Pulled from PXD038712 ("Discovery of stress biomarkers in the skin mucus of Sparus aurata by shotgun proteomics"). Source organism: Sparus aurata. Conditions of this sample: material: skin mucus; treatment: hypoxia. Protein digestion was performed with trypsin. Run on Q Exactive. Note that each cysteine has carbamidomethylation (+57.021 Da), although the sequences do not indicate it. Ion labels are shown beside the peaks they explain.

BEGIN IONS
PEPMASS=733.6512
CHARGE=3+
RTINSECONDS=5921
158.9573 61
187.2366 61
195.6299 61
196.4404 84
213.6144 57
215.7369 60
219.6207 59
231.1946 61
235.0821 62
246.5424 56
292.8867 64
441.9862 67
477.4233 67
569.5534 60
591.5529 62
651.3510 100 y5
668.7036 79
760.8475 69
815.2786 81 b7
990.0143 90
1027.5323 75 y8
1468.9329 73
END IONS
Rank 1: MGHNEMDEPMFTQPLMYK, 60%; or something unlisted, 40%